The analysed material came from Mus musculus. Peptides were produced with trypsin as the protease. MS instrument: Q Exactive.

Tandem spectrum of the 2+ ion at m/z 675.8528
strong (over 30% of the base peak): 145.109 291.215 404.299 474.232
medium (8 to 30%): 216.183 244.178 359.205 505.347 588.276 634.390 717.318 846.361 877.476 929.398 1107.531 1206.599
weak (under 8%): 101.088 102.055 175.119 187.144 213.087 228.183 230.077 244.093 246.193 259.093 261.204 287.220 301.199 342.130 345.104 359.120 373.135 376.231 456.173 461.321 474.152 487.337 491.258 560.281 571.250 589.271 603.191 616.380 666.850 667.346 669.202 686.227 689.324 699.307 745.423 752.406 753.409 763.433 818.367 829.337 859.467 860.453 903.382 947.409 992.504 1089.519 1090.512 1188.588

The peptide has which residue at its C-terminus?
K (lysine).

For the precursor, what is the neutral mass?
By the relation M = (m/z − 1.00728) × 2, M is 1349.691 Da.

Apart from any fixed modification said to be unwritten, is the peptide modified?
Yes; an iTRAQ 4-plex tag on the N-terminus and an iTRAQ 4-plex tag on K9.

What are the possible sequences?
[+144.1021]-VDDNEETIK[+144.1021] (prob. 0.99)

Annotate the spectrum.
102.055  Imm-E
145.109  whole tag
216.183  a1+
230.077  internal DN
244.093  internal NE
244.178  b1+
259.093  internal EE
291.215  y1+
345.104  internal DDN
359.120  internal DNE
359.205  b2+
373.135  internal NEE
404.299  y2+
474.232  b3+
487.337  y3-H2O+
505.347  y3+
560.281  a4+
571.250  b4-NH3+
588.276  b4+
616.380  y4-H2O+
634.390  y4+
666.850  precursor-H2O++
667.346  precursor-NH3++
689.324  a5+
699.307  b5-H2O+
717.318  b5+
745.423  y5-H2O+
763.433  y5+
818.367  a6+
829.337  b6-NH3+
846.361  b6+
859.467  y6-H2O+
860.453  y6-NH3+
877.476  y6+
929.398  b7-H2O+
947.409  b7+
992.504  y7+
1089.519  y8-H2O+
1090.512  y8-NH3+
1107.531  y8+

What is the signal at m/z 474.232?
The peak at m/z 474.232 belongs to b3+, i.e. the first 3 residues (VDD), charge 1+.